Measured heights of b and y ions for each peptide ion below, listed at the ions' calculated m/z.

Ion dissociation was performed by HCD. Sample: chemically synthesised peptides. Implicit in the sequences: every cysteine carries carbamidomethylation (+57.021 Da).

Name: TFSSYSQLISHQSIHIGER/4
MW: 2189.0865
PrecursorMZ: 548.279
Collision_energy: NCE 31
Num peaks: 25
175.12 200 y1
249.12 390 b2
306.17 40 y5++
336.16 50 b3
361.18 310 y3
474.27 310 y4
535.62 160 y14+++
538.78 330 y9++
582.30 729 y10++
589.98 200 y15+++
611.33 430 y5
618.99 70 y16+++
638.84 729 y11++
648.00 290 y17+++
695.38 639 y12++
724.41 150 y6
759.41 190 y13++
802.93 999 y14++
811.44 360 y7
884.46 310 y15++
927.98 140 y16++
939.50 390 y8
1076.56 50 y9
1163.59 240 y10
1276.68 70 y11

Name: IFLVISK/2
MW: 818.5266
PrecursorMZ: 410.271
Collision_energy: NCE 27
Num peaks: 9
147.11 70 y1
234.14 300 y2
261.16 410 b2
347.23 330 y3
374.24 60 b3
446.30 250 y4
473.31 30 b4
559.38 999 y5
706.45 739 y6

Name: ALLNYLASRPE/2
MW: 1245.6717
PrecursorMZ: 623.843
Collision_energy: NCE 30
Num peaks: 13
185.13 500 b2
245.11 300 y2
298.21 170 b3
401.21 130 y3
412.26 120 b4
488.25 310 y4
559.28 859 y5
575.32 190 b5
672.37 999 y6
835.43 599 y7
949.47 719 y8
1002.57 160 b9
1062.56 220 y9

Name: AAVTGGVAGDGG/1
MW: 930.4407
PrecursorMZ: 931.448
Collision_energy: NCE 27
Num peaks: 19
143.08 10 b2
242.15 40 b3
248.09 70 y3
305.11 190 y4
343.20 130 b4
376.15 380 y5
400.22 70 b5
457.24 729 b6
475.21 160 y6
532.24 200 y7
556.31 999 b7
589.26 340 y8
627.35 639 b8
684.37 360 b9
690.31 509 y9
789.37 150 y10
799.39 120 b10
856.42 160 b11
860.41 20 y11

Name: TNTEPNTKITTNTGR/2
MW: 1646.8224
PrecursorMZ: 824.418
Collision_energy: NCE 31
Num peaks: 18
216.10 320 b2
317.15 150 b3
333.19 40 y3
446.19 100 b4
447.23 30 y4
548.28 50 y5
553.30 40 y10++
601.83 939 y11++
649.33 360 y6
666.35 30 y12++
716.87 200 y13++
762.41 330 y7
773.89 60 y14++
890.51 140 y8
991.55 150 y9
1105.60 50 y10
1202.65 999 y11
1331.69 40 y12

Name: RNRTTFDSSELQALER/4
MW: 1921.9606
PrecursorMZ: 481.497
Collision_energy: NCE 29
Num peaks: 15
175.12 50 y1
244.65 10 y4++
304.16 60 y2
308.67 10 y5++
417.25 130 y3
446.23 120 b7++
488.28 360 y4
489.74 60 b8++
533.26 130 b9++
597.78 999 b10++
616.34 180 y5
654.32 220 b11++
718.35 70 b12++
729.43 20 y6
753.87 20 b13++

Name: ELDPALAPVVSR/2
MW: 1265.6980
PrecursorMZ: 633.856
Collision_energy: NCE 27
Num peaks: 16
243.13 70 b2
262.15 40 y2
358.16 90 b3
361.22 30 y3
455.28 999 y9++
460.29 20 y4
512.79 120 y10++
526.25 70 b5
557.34 869 y5
628.38 829 y6
639.33 120 b6
710.37 100 b7
741.46 460 y7
812.50 190 y8
909.55 839 y9
1024.58 270 y10

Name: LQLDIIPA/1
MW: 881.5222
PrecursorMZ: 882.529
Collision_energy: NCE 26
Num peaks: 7
187.11 90 y2
242.15 230 b2
300.19 50 y3
355.23 190 b3
470.26 509 b4
583.34 999 b5
696.43 390 b6

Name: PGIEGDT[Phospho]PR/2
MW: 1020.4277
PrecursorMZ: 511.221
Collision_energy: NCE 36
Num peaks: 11
155.08 500 b2
175.12 210 y1
268.17 140 b3
272.17 999 y2
397.21 60 b4
454.23 20 b5
569.26 20 b6
625.23 80 y5
754.28 50 y6
867.36 30 y7
924.38 100 y8

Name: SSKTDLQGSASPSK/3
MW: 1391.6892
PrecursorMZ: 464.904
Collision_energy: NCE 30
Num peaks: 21
147.11 170 y1
175.07 70 b2
234.14 80 y2
260.12 50 b5++
303.17 100 b3
316.67 70 b6++
331.20 569 y3
381.19 20 y8++
404.21 30 b4
418.23 250 y4
489.27 230 y5
519.24 559 b5
545.77 80 y11++
576.30 170 y6
580.28 60 b12++
609.82 90 y12++
632.33 340 b6
633.32 999 y7
653.34 30 y13++
760.38 30 b7
761.38 40 y8